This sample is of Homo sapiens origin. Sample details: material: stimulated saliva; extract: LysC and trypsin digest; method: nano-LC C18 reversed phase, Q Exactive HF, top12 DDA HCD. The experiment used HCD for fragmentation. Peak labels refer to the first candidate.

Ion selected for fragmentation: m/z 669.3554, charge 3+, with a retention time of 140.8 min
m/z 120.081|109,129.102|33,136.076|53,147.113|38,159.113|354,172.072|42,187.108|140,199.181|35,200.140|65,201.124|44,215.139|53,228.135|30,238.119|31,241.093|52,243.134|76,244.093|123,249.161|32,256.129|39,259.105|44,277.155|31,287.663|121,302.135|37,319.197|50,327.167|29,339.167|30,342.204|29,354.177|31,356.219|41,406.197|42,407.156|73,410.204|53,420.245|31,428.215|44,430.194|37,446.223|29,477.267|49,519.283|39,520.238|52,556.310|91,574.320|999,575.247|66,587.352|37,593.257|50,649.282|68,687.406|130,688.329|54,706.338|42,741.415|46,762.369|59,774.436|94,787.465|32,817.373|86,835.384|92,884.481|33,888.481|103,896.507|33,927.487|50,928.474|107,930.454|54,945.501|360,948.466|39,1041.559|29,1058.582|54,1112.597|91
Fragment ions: 129.102 y1-18; 136.076 Imm-Y; 147.113 y1; 159.113 a2; 172.072 GN internal; 187.108 b2; 200.140 y2-18; 201.124 y2-17; 215.139 LE-28 internal; 238.119 PGT-18 internal; 241.093 GNS-18 internal; 243.134 LE internal; 244.093 DQ internal; 249.161 YL-28 internal; 256.129 PGT internal; 259.105 GNS internal; 277.155 YL internal; 287.663 y6(2+); 302.135 b3; 319.197 y3; 356.219 LEL internal; 406.197 YLE internal; 407.156 DQY internal; 420.245 y4; 428.215 PGTTA internal; 430.194 b4; 477.267 y5; 519.283 YLEL internal; 520.238 DQYL internal; 556.310 y6-18; 574.320 y6; 575.247 b5-18; 593.257 b5; 687.406 y7; 688.329 b6-18; 706.338 b6; 774.436 y8; 817.373 b7-18; 835.384 b7; 888.481 y9; 927.487 y10-18; 928.474 y10-17; 930.454 b8-18; 945.501 y10; 948.466 b8; 1041.559 y11-17; 1058.582 y11
Peptide: SVDQYLELIGNSLPGTTAK, probability 99%
Modifications: none
Elemental formula: C88H144N22O31
Calculated monoisotopic mass: 2005.0368 Da
Intensity explained: 85%
Order not shown by the fragments: S1-V2, T17-A18